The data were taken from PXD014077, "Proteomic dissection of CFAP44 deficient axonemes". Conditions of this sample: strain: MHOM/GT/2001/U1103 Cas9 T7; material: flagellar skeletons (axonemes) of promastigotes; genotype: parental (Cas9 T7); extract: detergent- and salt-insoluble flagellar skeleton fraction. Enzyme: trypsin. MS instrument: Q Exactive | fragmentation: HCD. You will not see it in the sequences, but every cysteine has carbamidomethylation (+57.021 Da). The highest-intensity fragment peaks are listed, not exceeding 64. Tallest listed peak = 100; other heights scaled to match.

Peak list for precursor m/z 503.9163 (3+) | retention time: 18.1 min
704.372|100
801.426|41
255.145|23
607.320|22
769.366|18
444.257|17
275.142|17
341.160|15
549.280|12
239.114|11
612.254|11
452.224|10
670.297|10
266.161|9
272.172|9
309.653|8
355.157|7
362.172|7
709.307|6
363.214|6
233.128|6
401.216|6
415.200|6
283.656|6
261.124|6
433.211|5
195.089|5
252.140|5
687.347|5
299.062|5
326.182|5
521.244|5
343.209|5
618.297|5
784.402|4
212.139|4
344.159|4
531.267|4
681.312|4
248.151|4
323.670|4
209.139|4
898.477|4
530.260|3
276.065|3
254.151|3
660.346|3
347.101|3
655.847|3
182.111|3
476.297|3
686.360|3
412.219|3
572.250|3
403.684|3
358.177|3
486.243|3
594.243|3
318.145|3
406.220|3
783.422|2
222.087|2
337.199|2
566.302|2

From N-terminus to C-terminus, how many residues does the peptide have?
Residue count: 13.

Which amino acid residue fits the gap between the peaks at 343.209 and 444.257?
The gap is 101.048, which matches threonine (T), residue mass 101.048.

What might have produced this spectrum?
HKADCPPPYTAPR
P(correct): 99%
Other possibilities: -

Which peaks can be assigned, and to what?
- int. PY-CO, 233.128
- b2-H2O, 248.151
- y2-NH3, 255.145
- int. PY, 261.124
- b2, 266.161
- y2, 272.172
- int. DC, 276.065
- y3-NH3, 326.182
- b3, 337.199
- y3, 343.209
- int. PYT-H2O, 344.159
- int. ADC, 347.101
- b6^2, 355.157
- int. PPY, 358.177
- int. PYT, 362.172
- y7^2, 401.216
- b7^2, 403.684
- int. PYTA, 433.211
- y4, 444.257
- b4, 452.224
- y9-NH3^2, 521.244
- int. PPYTA, 530.260
- b5-H2O, 594.243
- y5, 607.320
- b5, 612.254
- a6, 681.312
- y6-H2O, 686.360
- y6-NH3, 687.347
- y6, 704.372
- b6, 709.307
- y7-H2O, 783.422
- y7-NH3, 784.402
- y7, 801.426
- y8, 898.477

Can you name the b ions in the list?
b2, b3, b4, b5, b6 and b7.

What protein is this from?
Lysine--tRNA ligase (LMXM_15_0230, E9AQ24), residues 419 to 431.